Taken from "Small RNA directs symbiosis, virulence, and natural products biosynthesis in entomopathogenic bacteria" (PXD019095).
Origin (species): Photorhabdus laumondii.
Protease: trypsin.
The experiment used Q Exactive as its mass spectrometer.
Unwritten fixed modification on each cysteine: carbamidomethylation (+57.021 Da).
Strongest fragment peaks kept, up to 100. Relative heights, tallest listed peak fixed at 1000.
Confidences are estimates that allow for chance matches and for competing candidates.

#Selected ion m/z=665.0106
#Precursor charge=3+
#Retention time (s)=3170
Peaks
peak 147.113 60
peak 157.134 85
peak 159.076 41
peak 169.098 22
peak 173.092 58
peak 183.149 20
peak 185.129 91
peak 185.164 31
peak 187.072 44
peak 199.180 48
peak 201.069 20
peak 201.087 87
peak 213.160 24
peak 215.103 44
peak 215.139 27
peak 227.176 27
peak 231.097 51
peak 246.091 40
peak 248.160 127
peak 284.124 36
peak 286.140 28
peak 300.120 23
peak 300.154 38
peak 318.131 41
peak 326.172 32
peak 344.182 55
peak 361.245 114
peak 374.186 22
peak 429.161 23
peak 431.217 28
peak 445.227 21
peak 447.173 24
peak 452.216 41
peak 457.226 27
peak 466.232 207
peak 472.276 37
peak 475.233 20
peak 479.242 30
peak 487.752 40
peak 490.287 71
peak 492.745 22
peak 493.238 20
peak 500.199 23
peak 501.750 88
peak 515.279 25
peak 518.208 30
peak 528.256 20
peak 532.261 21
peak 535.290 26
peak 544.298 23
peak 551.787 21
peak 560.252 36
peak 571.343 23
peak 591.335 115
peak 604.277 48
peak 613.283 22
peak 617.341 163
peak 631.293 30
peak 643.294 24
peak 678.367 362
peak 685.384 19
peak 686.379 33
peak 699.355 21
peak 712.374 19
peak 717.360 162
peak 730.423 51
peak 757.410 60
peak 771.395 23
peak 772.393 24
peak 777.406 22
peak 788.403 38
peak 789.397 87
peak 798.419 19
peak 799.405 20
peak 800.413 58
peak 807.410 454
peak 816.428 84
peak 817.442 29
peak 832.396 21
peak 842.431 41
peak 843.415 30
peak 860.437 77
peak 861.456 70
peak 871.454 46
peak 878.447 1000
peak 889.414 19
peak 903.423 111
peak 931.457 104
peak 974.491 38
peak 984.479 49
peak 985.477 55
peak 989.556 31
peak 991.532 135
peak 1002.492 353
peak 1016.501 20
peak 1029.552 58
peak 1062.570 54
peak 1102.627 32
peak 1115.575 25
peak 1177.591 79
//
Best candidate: MNKTELVDAIAESTELTK (very strong, 99%)
Mods: none
Mass error: +0.7 ppm
Explained intensity: 76%
Bonds covered: 16 of 17
From protein: DNA-binding protein HU-alpha (hupA, A0A6L9JV78)
Organism: Photorhabdus laumondii
Precursor neutral mass: 1992.010 Da
Order not shown by the fragments: M1-N2
Identified fragments: 147.113: y1, 248.160: y2, 361.245: y3, 490.287: y4, 591.335: y5, 678.367: y6, 807.410: y7, 878.447: y8, 991.532: y9, 1062.570: y10, 1177.591: y11, 246.091: b2, 374.186: b3, 475.233: b4, 604.277: b5, 717.360: b6, 816.428: b7, 931.457: b8, 466.232: b8 2+, 1002.492: b9, 501.750: b9 2+, 1115.575: b10, 472.276: y4-H2O, 789.397: y7-H2O, 860.437: y8-H2O, 431.217: y8-NH3 2+, 487.752: y9-NH3 2+, 457.226: b4-H2O, 699.355: b6-H2O, 798.419: b7-H2O, 799.405: b7-NH3, 984.479: b9-H2O, 492.745: b9-H2O 2+, 493.238: b9-NH3 2+, 974.491: a9, 157.134: int(AI-CO), 159.076: int(DA-CO), 173.092: int(AE-CO), 185.129: int(AI), 185.164: int(LV-CO), 187.072: int(DA), 201.087: int(AE), 213.160: int(LV), 215.103: int(VD), 215.139: int(LT), 231.097: int(TE), 286.140: int(VDA), 300.120: int(EST-H2O), 300.154: int(DAI), 318.131: int(EST), 326.172: int(TEL-H2O), 344.182: int(TEL), 445.227: int(TELT), 447.173: int(ESTE), 817.442: b7 isotope, 985.477: b9-H2O isotope